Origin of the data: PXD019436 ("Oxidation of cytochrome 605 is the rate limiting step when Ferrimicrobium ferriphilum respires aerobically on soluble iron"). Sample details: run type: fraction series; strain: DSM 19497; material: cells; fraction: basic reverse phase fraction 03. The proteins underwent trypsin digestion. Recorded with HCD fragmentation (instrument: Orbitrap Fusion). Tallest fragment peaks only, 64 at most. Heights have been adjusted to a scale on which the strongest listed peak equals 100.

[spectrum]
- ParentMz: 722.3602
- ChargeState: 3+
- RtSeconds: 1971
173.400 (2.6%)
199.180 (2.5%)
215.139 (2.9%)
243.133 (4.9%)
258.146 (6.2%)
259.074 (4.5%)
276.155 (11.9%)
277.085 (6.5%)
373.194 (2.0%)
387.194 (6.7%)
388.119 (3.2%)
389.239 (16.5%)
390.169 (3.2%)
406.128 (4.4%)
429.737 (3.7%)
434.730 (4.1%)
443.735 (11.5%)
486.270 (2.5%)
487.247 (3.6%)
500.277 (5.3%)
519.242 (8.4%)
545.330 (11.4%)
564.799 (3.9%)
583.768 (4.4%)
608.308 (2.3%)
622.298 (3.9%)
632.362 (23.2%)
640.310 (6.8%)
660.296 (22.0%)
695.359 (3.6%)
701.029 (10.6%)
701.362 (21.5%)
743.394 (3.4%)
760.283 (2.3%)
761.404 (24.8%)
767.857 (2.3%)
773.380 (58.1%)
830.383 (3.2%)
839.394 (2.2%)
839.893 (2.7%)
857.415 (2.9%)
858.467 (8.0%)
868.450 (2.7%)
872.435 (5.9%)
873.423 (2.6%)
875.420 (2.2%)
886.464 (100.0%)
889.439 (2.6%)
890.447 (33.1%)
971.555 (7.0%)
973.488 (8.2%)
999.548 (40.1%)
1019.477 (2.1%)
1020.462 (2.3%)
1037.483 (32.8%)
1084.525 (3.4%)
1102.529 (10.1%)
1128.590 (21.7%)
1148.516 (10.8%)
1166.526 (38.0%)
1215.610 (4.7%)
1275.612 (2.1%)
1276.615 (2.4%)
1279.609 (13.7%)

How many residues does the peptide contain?
The peptide is 19 residues long.

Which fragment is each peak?
215.139 int LE-CO, 243.133 int LE, 258.146 y2-H2O, 259.074 int EM(+15.99)-H2O, 276.155 y2, 277.085 int EM(+15.99), 388.119 int EM(+15.99)E-H2O, 389.239 y3, 390.169 int LEM(+15.99), 406.128 int EM(+15.99)E, 434.730 b8-H2O 2+, 443.735 b8 2+, 487.247 y9-CH4SO 2+, 500.277 b9 2+, 519.242 y9 2+, 545.330 y5, 564.799 b10 2+, 583.768 y10 2+, 608.308 y11-CH4SO 2+, 632.362 y6, 640.310 y11 2+, 660.296 b6, 701.029 parent-CH4SO 3+, 701.362 parent-CH4SO 3+ 13C, 743.394 y7-H2O, 761.404 y7, 773.380 b7, 830.383 b15-H2O 2+, 839.394 b15 2+, 839.893 b15 2+ 13C, 858.467 a8, 868.450 b8-H2O, 872.435 y8-H2O, 873.423 y8-NH3, 886.464 b8, 890.447 y8, 971.555 a9, 973.488 y9-CH4SO, 999.548 b9, 1019.477 y9-H2O, 1020.462 y9-NH3, 1037.483 y9, 1102.529 y10-CH4SO, 1128.590 b10, 1148.516 y10-H2O, 1166.526 y10, 1215.610 y11-CH4SO, 1279.609 y11

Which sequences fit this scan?
TREGTDLLLEM(+15.99)EESGVIEK
Reliability: 0.99
Other contenders: none found

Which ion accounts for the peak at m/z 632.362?
m/z 632.362, ion y6, the last 6 residues (SGVIEK), charge 1+.

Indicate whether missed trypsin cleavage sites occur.
No cut occurred after R2, so the count is 1.